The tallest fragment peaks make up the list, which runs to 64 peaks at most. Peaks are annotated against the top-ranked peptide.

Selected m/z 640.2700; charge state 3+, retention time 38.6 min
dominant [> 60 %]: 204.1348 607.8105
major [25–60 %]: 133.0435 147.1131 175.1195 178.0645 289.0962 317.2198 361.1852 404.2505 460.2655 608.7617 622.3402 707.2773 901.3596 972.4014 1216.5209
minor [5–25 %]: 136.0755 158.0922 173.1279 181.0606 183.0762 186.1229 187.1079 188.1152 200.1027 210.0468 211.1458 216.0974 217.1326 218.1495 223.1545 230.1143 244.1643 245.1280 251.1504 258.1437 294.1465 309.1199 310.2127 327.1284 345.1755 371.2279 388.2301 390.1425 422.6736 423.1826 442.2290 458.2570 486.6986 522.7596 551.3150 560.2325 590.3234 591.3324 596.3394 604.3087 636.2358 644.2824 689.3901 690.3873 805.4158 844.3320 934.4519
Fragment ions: [(175.1195, "y1"), (361.1852, "y3"), (636.2358, "y5"), (707.2773, "y6"), (844.3320, "y7"), (422.6736, "y7²⁺"), (901.3596, "y8"), (972.4014, "y9"), (486.6986, "y9²⁺"), (560.2325, "y10²⁺"), (1216.5209, "y11"), (608.7617, "y11²⁺"), (644.2824, "y12²⁺"), (289.0962, "b2"), (390.1425, "b3"), (158.0922, "y1-NH3"), (133.0435, "a1")]
Likeliest peptide: C(cam)QTQNAPFAGHAC(cam)DGER
Certainty: almost certain
Other possibilities: n/a
Precursor mass error: +1.8 ppm; Matched intensity: 30%; Bonds covered: 12 of 16; Protein match: NADH dehydrogenase [ubiquinone] 1 beta subcomplex subunit 7 (ndub-7, P90789); Order not shown by the fragments: C1-Q2, Q4-N5, C13-D14, G15-E16

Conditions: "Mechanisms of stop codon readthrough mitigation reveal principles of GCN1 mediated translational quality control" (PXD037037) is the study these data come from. Species listed for the study: Caenorhabditis elegans and Homo sapiens. Proteolysis: trypsin. The mass spectrometer used was Q Exactive HF, with HCD as the fragmentation method.